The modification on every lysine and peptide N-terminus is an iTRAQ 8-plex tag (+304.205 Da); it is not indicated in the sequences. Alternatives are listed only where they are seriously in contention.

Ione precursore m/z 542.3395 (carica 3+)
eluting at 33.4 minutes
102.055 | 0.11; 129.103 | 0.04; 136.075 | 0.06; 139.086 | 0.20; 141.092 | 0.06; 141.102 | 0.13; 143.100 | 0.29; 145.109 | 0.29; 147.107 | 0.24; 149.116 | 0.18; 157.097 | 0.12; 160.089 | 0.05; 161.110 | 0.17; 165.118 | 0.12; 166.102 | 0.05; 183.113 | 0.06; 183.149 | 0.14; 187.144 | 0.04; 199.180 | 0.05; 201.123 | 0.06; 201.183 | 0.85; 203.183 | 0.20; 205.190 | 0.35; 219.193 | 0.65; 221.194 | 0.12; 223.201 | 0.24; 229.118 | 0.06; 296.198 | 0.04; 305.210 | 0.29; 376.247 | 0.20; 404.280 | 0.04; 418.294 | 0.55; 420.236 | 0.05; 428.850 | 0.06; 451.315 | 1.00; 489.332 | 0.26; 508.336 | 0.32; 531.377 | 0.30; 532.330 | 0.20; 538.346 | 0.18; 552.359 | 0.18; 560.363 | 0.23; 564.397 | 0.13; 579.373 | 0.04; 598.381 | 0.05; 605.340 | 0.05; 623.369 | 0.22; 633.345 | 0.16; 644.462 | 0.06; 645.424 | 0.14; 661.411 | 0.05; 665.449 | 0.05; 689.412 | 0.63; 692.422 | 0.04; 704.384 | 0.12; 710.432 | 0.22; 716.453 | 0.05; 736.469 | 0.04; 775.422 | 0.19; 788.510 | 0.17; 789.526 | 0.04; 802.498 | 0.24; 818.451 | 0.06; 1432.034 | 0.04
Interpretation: ALAELISATK (secure, 99%)
Modified residues: only the fixed ones
Elemental formula: C59[13C]14H129N17[15N]2O21
Theoretical neutral mass: 1624.0021 Da
Precursor mass error: -3.3 ppm
Order taken from the database: S7-A8
Peak identities:
ion	m/z
imm E	102.06
tag ion	305.21
b1+	376.25
y1+	451.32
b2+	489.33
y2+	552.36
b3+	560.36
a4+	661.41
b4+	689.41
y4-H2O+	692.42
y4+	710.43
b5+	802.50

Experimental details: The sample was taken from Acanthochromis polyacanthus. Protease for the digest: trypsin. The peptides were measured on Q Exactive HF.